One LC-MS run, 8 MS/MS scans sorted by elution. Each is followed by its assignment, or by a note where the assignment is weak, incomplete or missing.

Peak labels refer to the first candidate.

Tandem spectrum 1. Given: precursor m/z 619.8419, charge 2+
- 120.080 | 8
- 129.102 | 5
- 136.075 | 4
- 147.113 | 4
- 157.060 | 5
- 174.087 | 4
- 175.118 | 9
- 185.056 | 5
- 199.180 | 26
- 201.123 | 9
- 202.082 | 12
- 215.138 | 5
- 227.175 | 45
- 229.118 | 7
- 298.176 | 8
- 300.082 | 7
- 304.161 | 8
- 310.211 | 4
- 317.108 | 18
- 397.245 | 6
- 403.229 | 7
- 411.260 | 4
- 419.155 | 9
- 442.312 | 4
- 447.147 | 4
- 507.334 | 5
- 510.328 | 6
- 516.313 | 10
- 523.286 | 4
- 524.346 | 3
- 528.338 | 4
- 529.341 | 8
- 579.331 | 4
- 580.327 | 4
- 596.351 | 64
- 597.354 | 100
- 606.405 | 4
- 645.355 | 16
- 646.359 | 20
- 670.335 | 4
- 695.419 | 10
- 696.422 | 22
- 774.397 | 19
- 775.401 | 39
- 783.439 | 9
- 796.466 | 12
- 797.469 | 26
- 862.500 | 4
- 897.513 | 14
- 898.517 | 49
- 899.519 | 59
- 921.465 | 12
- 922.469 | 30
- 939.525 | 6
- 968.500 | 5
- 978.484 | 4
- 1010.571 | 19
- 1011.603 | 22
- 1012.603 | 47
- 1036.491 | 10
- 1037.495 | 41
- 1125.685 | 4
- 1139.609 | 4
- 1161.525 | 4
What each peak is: 147.113 is y1 +K | 523.286 is y4 +NYV | 783.439 is y6 +FI | 939.525 is y7 +K(fo) | 1010.571 is y8 +A | 1139.609 is y9 +E | 229.118 is b2 +VE | 129.102 is y1-H2O | 201.123 is a2 | 120.080 is immonium F | 136.075 is immonium Y
Match: VEAK(fo)FINYVK
Estimated confidence: 40%
Also possible: anything else (prob. 60%)

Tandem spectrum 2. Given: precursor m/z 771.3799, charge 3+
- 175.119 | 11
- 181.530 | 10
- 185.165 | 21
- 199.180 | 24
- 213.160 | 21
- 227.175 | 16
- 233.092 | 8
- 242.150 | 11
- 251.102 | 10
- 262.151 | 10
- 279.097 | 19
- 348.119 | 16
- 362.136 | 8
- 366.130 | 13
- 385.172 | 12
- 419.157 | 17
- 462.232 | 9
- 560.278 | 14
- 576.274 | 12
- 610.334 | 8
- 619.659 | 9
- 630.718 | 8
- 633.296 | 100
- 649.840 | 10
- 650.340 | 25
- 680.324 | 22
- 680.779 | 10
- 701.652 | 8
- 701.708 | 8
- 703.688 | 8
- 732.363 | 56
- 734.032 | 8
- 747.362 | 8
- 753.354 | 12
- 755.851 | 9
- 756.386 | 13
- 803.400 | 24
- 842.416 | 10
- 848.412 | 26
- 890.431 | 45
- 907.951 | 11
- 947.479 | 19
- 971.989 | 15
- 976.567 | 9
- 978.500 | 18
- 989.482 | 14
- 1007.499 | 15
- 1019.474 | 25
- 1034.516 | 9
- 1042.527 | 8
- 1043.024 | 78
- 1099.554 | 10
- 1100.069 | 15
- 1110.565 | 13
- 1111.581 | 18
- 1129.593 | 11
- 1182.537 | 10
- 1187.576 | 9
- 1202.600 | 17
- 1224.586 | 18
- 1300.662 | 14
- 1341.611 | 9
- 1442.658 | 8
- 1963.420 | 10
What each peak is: 175.119 is y1 +R | 747.362 is y6 | 848.412 is y7 +T | 947.479 is y8 +V | 1224.586 is y10 +NY | 842.416 is b9 | 989.482 is b10 +F | 1202.600 is b12 +VN | 755.851 is y13-NH3(2+)
Match: VAGHSLGYGFVNYVTAK(cm)DAER
Estimated confidence: 35%
Also possible: anything else (prob. 65%)

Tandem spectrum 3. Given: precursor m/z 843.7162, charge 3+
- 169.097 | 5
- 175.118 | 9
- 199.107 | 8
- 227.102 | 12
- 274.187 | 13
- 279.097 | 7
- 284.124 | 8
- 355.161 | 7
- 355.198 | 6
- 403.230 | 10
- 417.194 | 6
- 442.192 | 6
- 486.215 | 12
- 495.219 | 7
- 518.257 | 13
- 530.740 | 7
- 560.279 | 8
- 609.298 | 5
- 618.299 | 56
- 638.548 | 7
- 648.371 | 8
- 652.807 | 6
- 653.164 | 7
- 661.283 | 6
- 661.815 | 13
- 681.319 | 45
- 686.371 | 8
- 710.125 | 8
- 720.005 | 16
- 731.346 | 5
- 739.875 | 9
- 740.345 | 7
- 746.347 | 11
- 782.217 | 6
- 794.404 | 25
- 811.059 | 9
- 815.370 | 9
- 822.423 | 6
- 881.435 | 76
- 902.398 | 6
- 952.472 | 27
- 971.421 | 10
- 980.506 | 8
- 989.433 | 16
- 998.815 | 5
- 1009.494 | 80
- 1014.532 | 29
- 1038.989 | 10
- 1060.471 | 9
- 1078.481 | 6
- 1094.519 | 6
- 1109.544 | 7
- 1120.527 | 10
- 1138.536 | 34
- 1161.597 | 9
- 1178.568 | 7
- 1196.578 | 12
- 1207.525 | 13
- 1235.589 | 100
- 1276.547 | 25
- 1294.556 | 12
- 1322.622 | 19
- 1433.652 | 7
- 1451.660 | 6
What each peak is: 175.118 is y1 +R | 274.187 is y2 +V | 403.230 is y3 +E | 518.257 is y4 +D | 681.319 is y5 +Y | 794.404 is y6 +L | 881.435 is y7 +S | 952.472 is y8 +A | 1009.494 is y9 +G | 1138.536 is y10 +E | 1235.589 is y11 +P | 618.299 is y11(2+) | 1322.622 is y12 +S | 661.815 is y12(2+) | 1451.660 is y13 +E | 355.198 is b4 | 746.347 is b7 +PT(ph)L | 1078.481 is b11 | 1207.525 is b12 +E | 1294.556 is b13 +S | 1120.527 is y10-H2O | 609.298 is y11-H2O(2+) | 652.807 is y12-H2O(2+) | 1433.652 is y13-H2O | 1038.989 is y20-H3PO4(2+) | 648.371 is b7-H3PO4 | 815.370 is b8-H2O | 902.398 is b9-H2O | 989.433 is b10-H2O | 980.506 is b11-H3PO4 | 1060.471 is b11-H2O | 1109.544 is b12-H3PO4 | 1196.578 is b13-H3PO4 | 1276.547 is b13-H2O | 811.059 is parent-H3PO4(3+) | 169.097 is int PA | 199.107 is int PE-CO | 227.102 is int PE | 279.097 is int YD | 284.124 is int PEG | 355.161 is int PEGA | 442.192 is int PEGAS
Match: VPASPT(ph)LSSSAESPEGASLYDEVR
Estimated confidence: 60%
Also possible: VPAS(ph)PTLSSSAESPEGASLYDEVR (prob. 25%); VPASPTLS(ph)SSAESPEGASLYDEVR (prob. 10%)
The peaks do not settle the modification site.

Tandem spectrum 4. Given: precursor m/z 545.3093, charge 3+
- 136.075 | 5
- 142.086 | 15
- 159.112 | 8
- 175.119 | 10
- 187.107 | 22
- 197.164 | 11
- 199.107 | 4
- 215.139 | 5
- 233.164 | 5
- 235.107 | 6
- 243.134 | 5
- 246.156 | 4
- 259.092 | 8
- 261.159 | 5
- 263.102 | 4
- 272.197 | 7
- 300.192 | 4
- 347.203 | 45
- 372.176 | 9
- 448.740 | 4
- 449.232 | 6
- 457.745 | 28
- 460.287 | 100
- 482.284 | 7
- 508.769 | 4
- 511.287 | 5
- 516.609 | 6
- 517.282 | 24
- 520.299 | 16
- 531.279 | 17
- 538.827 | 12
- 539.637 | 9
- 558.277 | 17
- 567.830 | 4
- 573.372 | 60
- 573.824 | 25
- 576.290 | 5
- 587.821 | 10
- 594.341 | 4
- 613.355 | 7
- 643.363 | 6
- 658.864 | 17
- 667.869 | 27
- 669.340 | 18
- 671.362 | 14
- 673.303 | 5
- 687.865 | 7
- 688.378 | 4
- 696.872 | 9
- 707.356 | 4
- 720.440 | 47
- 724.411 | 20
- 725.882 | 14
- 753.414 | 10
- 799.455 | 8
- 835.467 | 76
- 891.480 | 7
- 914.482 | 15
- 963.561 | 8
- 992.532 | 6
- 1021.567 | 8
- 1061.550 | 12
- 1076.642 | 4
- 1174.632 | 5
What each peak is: 175.119 is y1 +R | 246.156 is y2 +A | 347.203 is y3 +T | 460.287 is y4 +L | 573.372 is y5 +L | 720.440 is y6 +F | 835.467 is y7 +D | 963.561 is y8 +K | 482.284 is y8(2+) | 1076.642 is y9 +I | 538.827 is y9(2+) | 667.869 is y11(2+) +EE | 724.411 is y12(2+) +I | 300.192 is b2 +K(cm)I | 558.277 is b4 +EE | 671.362 is b5 +I | 799.455 is b6 +K | 914.482 is b7 +D | 457.745 is b7(2+) | 1061.550 is b8 +F | 531.279 is b8(2+) | 1174.632 is b9 +L | 587.821 is b9(2+) | 594.341 is y10-H2O(2+) | 658.864 is y11-H2O(2+) | 142.086 is b2-NH3(2+) | 448.740 is b7-H2O(2+) | 449.232 is b7-NH3(2+) | 159.112 is a1 | 272.197 is a2 | 643.363 is a5 | 539.637 is parent-NH3(3+) | 215.139 is int LT | 233.164 is int FL-CO | 235.107 is int DF-CO | 243.134 is int IE | 259.092 is int EE | 261.159 is int FL | 263.102 is int DF | 372.176 is int IEE
Match: K(cm)IEEIKDFLLTAR
Estimated confidence: 75%
Also possible: anything else (prob. 25%)

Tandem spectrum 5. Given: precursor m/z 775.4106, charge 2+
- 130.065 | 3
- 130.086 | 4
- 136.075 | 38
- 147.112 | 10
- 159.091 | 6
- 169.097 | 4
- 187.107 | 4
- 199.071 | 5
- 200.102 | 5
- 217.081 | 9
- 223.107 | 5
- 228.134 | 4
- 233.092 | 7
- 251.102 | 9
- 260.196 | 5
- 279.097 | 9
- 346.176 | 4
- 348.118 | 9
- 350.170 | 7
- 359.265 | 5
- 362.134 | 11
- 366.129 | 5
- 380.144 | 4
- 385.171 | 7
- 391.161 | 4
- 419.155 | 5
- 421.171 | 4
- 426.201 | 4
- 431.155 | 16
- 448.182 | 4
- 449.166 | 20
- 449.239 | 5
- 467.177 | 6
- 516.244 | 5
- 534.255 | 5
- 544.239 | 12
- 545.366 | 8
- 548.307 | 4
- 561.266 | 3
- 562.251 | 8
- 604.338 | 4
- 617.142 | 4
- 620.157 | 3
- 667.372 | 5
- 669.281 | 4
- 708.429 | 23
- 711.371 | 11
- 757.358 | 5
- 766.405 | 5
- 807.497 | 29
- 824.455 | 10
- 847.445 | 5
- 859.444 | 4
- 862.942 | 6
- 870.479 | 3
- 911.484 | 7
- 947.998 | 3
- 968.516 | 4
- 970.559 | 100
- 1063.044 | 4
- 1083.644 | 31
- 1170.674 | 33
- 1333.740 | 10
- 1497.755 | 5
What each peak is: 147.112 is y1 +K | 260.196 is y2 +L | 359.265 is y3 +V | 545.366 is y4 +K(cm) | 708.429 is y5 +Y | 807.497 is y6 +V | 970.559 is y7 +Y | 1083.644 is y8 +I | 1170.674 is y9 +S | 1333.740 is y10 +Y | 667.372 is y10(2+) | 217.081 is b2 +ES | 380.144 is b3 +Y | 467.177 is b4 +S | 130.086 is y1-NH3 | 199.071 is b2-H2O | 362.134 is b3-H2O | 449.166 is b4-H2O | 562.251 is b5-H2O | 766.405 is parent-H2O(2+) | 223.107 is int SY-CO | 233.092 is int SY-H2O | 251.102 is int SY | 350.170 is int YK(cm) | 426.201 is int YVY | 449.239 is int VYK(cm) | 548.307 is int VYK(cm)V | 136.075 is immonium Y
Match: ESYSIYVYK(cm)VLK
Estimated confidence: 75%
Also possible: anything else (prob. 25%)

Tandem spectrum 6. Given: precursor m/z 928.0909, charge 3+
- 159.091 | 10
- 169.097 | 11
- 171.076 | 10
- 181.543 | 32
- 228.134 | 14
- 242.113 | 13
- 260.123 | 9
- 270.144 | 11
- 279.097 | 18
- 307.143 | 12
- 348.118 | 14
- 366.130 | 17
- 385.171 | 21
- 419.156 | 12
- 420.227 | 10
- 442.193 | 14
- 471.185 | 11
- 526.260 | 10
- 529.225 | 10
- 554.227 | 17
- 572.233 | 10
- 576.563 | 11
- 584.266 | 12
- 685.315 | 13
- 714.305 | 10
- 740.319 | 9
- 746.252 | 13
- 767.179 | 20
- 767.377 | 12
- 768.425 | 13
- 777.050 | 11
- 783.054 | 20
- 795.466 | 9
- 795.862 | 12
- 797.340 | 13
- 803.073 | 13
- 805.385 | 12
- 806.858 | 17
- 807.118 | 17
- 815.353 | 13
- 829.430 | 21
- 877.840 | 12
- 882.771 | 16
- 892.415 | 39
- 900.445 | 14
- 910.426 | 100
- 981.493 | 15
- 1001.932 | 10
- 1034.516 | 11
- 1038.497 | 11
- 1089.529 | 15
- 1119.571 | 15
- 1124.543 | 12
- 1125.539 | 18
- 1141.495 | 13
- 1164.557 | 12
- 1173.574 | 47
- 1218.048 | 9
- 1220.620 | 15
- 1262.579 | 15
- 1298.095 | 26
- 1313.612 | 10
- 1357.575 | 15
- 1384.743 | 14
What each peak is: none
Match: none found

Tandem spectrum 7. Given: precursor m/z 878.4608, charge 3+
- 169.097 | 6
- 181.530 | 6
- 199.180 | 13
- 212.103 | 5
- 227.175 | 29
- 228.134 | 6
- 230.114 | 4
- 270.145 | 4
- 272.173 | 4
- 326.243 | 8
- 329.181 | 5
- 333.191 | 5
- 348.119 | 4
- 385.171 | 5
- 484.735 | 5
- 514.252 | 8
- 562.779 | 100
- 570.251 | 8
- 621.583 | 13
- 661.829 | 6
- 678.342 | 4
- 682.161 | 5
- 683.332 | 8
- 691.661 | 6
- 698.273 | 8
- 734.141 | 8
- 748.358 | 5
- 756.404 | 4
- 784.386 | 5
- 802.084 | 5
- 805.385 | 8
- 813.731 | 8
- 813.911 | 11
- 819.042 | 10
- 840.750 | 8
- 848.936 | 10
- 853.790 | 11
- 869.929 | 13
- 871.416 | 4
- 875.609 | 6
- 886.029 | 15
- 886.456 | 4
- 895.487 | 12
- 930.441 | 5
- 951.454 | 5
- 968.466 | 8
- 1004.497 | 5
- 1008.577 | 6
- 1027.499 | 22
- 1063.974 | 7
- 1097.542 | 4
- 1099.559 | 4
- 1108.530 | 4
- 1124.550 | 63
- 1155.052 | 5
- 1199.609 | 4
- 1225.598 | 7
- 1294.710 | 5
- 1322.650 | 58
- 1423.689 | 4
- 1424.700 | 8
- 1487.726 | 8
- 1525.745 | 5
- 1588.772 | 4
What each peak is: 272.173 is y2 +PR | 930.441 is y7 | 1027.499 is y8 +P | 514.252 is y8(2+) | 1124.550 is y9 +P | 562.779 is y9(2+) | 1225.598 is y10 +T | 1322.650 is y11 +P | 661.829 is y11(2+) | 1423.689 is y12 +T | 227.175 is b2 +LI | 326.243 is b3 +V | 895.487 is b9 | 1008.577 is b10 +I | 199.180 is a2 | 212.103 is int PN | 570.251 is int PNSN(deam)GV
Match: LIVPNSN(deam)GVITTTPTPPGQYFYPR
Estimated confidence: 75%
Also possible: LIVPN(deam)SNGVITTTPTPPGQYFYPR (prob. 10%)
The peaks do not settle the modification site.

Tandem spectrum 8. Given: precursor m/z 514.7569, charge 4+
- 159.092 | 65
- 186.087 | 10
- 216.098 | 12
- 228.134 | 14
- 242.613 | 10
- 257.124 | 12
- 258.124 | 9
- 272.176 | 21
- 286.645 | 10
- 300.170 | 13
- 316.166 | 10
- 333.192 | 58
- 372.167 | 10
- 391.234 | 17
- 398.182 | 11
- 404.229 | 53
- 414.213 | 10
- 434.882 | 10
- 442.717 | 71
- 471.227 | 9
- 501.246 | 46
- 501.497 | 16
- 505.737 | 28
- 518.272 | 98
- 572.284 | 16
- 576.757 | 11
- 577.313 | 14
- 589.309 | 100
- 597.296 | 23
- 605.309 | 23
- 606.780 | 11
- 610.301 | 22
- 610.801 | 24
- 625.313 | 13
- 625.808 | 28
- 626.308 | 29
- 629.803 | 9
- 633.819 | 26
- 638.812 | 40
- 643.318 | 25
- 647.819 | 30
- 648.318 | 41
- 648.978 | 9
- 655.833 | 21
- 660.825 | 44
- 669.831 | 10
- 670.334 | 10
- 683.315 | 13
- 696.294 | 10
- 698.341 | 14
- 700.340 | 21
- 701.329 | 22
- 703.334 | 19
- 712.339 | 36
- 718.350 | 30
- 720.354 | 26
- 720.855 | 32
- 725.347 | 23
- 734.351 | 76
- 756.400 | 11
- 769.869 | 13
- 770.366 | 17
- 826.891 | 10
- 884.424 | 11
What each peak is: 333.192 is y2 +WK | 404.229 is y3 +A | 518.272 is y4 +N | 589.309 is y5 +A | 228.134 is b2 +IN | 643.318 is b5 +TQW | 756.400 is b6 +L | 316.166 is y2-NH3 | 501.246 is y4-NH3 | 572.284 is y5-NH3 | 286.645 is y5-NH3(2+) | 698.341 is y13-H2O(2+) | 625.313 is b5-H2O | 257.124 is int ANA | 372.167 is int NAW | 159.092 is immonium W
Match: INTQWLLTSGTTEANAWK + a sodium ion in place of a proton (+21.982 Da) (site open)
Estimated confidence: 40%
Also possible: anything else (prob. 60%)

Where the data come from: The analysed material came from Homo sapiens. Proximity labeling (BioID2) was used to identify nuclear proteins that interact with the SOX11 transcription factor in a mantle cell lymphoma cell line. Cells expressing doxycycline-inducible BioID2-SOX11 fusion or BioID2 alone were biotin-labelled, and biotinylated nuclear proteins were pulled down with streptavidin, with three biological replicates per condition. Sample details: strain: JVM2; material: nuclear protein extract; genotype: BioID2-SOX11 fusion; treatment: doxycycline 0.1 ug/mL and biotin 50 uM; time: 24 h; extract: streptavidin pull-down of biotinylated proteins. Digestion: trypsin. Spectra were recorded on Orbitrap Fusion Lumos using HCD fragmentation.